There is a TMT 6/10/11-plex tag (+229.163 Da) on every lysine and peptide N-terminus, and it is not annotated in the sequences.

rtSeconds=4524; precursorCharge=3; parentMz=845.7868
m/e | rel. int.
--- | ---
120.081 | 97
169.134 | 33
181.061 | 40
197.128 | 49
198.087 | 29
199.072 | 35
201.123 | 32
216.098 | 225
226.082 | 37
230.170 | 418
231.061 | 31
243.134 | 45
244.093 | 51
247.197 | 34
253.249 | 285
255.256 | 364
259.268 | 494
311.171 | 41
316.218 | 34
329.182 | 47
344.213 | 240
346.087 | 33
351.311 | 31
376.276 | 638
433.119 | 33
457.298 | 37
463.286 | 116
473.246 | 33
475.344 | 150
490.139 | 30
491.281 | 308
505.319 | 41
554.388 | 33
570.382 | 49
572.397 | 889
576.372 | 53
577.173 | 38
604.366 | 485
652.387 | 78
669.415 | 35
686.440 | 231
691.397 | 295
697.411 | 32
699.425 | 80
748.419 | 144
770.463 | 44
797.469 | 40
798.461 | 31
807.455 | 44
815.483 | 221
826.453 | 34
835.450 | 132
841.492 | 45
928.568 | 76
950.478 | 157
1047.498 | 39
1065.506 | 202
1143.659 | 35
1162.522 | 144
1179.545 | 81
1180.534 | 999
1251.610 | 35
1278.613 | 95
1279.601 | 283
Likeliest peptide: NFLSGSDDN(+0.98)VISQIENPVK, 80%; or NFLSGSDDNVISQIENPVK as its M+1 isotope, 20%
Observed mass: 2534.339 Da
Ions assigned (first sequence):
1180.534,b(9)
572.397,y(3)
376.276,y(1)
604.366,b(3)
230.170,tag ion
491.281,b(2)
691.397,b(4)
1279.601,b(10)
344.213,b(1)
686.440,y(4)
216.098,internal SQ
815.483,y(5)
1065.506,b(8)
950.478,b(7)
475.344,y(2)
748.419,b(5)
1162.522,b(9)-H2O
835.450,b(6)
463.286,a(2)
120.081,F immonium
928.568,y(6)
576.372,a(3)
244.093,internal EN
197.128,internal PV
329.182,internal ISQ
243.134,internal IE
807.455,a(6)
311.171,internal NPV
797.469,y(5)-H2O
1047.498,b(8)-H2O
226.082,internal EN-H2O
1251.610,a(10)
669.415,y(4)-NH3
1143.659,y(8)
316.218,a(1)
169.134,internal PV-CO
554.388,y(3)-H2O
433.119,internal SDDN(+0.98)
346.087,internal DDN(+0.98)
201.123,internal LS
798.461,y(5)-NH3
231.061,internal DD
198.087,internal SQ-H2O

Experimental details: The material is from Lathyrus oleraceus subsp. oleraceus. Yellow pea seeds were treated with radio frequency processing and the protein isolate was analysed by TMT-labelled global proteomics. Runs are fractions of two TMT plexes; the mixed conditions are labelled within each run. Digestion was done with trypsin. Source instrument: Q Exactive.